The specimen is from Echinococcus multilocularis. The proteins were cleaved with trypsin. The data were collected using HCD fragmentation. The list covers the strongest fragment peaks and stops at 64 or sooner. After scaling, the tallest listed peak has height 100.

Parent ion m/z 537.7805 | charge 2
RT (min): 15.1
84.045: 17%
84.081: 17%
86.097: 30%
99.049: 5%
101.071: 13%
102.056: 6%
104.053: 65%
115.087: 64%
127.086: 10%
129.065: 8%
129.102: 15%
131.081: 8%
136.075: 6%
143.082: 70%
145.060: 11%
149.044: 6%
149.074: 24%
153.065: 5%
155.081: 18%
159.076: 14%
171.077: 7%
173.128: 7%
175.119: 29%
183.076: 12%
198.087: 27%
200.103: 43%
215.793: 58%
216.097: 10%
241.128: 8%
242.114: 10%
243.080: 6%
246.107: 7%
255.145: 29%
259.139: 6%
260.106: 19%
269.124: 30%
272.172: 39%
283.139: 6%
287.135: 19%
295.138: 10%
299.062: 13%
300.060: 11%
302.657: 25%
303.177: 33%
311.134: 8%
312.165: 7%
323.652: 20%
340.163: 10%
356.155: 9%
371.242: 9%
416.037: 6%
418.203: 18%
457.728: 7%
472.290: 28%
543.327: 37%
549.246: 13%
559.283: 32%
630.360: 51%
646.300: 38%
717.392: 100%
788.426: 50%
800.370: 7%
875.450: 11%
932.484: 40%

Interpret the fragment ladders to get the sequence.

The precursor ion (m/z 537.7805, charge 2+) has a neutral mass of 1073.546 Da.

Reading the y ions from the C-terminus, with water plus a proton (19.018) as the start:
y1 175.119: +156.101 = R
y2 272.172: +97.053 = P
y3 371.242: +99.070 = V
y4 472.290: +101.048 = T
y5 543.327: +71.037 = A
y6 630.360: +87.033 = S
y7 717.392: +87.032 = S
y8 788.426: +71.034 = A
y9 875.450: +87.024 = S
y10 932.484: +57.034 = G
Beyond the last y ion, up to the whole peptide (MH+): 142.07 = perhaps A + A

The b ladder begins at 1.007 (a proton) and is read from the N-terminus:
b2 143.082: +142.075 = perhaps A + A
b3 200.103: +57.021 = G
b4 287.135: +87.032 = S

Partial sequence: <gap 142.075>GSASSATVPR.

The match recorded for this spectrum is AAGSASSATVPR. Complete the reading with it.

The gap of 142.075 is AA, calculated 142.074.
Total: 1073.547 Da calculated, 1073.546 Da from the precursor.

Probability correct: 99%
Annotation:
101.07  AG-CO internal
115.09  a2
129.07  AG internal
131.08  SA-CO internal
143.08  b2
145.06  GS internal
159.08  SA internal
175.12  y1
198.09  AGS-H2O internal
200.10  b3
216.10  AGS internal
246.11  SAS internal
255.15  y2-NH3
259.14  a4
269.12  b4-H2O
272.17  y2
287.14  b4
340.16  b5-H2O
371.24  y3
472.29  y4
543.33  y5
630.36  y6
717.39  y7
788.43  y8
875.45  y9
932.48  y10